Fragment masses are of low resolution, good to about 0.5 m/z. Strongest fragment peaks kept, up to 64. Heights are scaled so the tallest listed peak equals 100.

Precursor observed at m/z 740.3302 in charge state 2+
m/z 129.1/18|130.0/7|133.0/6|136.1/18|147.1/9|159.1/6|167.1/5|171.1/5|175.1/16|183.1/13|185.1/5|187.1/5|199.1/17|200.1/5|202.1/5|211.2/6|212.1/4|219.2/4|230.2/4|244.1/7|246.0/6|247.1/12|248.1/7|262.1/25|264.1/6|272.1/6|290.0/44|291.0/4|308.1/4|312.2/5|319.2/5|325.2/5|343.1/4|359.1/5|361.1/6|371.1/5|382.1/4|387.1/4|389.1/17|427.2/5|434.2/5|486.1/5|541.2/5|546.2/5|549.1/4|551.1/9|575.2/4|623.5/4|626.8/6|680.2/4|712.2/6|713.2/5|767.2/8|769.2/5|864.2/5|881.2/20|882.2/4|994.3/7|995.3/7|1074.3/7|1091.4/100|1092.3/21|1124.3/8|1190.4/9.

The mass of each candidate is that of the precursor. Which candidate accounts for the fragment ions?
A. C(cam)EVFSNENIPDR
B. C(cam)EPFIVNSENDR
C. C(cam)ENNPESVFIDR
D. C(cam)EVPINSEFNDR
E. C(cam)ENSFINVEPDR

D fits best. b and y ion matches: 8 for A, 4 for B, 3 for C, 13 for D and 4 for E.

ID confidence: very high, 99%
Peak assignments: y9 at 1091.4 | y2 or b2 at 290.0 | a2 at 262.1 | y9 isotope at 1092.3 | y7 at 881.2 | b3 at 389.1 | y1 at 175.1 | y10 or b10 at 1190.4 | y4 at 551.1 | y6 at 767.2 | y8 at 994.3 | y9-NH3 at 1074.3 | a1 at 133.0 | a3 at 361.1 | b4 at 486.1 | y9++ at 546.2 | y7-NH3 at 864.2 | b3-H2O at 371.1 | y5 at 680.2 | y7 isotope at 882.2 | y3-NH3 at 387.1